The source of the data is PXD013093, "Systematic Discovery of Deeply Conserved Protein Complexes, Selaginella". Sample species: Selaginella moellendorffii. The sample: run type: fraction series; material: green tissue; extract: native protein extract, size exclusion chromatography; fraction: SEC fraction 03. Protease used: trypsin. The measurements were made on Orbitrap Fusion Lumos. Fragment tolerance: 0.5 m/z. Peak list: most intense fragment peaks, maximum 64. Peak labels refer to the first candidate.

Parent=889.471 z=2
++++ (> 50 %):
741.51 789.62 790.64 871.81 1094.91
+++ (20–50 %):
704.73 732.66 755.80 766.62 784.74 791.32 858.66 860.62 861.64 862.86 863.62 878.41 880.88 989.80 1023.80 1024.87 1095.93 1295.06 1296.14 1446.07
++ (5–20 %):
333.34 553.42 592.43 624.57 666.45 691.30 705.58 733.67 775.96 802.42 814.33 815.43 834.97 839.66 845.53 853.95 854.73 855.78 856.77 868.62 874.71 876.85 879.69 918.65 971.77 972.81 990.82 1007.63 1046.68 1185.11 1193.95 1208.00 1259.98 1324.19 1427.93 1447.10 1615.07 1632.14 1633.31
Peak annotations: y3 +GEK 333.34 | y7 732.66 | y8 +G 789.62 | y9 +A 860.62 | y10 +Y 1023.80 | y11 +A 1094.91 | y12 +I 1208.00 | y13 +S 1295.06 | y14 2+ +L 704.73 | b8 755.80 | b9 +Y 918.65 | b10 +A 989.80 | b11 +G 1046.68 | b15 1446.07 | b17 +GE 1632.14 | b6-H2O 553.42 | b7-H2O 666.45 | b10-H2O 971.77 | b15-H2O 1427.93 | b17-NH3 1615.07 | p-H2O 2+ 880.88 | y7 13C 733.67 | b10 13C 990.82 | y13 13C 1296.14 | b15 13C 1447.10 | b17 13C 1633.31
Putative IDs:
1. IADALSIAYAGSQALGEK: firm
PTMs: none | Elemental formula: C78H128N20O27 | Calculated monoisotopic mass: 1776.9258 Da | Explained intensity: 40% | Bond coverage: 10 of 17 | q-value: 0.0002 | Observed mass: 1776.927 Da | Residues whose order the peaks leave open: I1-A4, S12-L15, G16-E17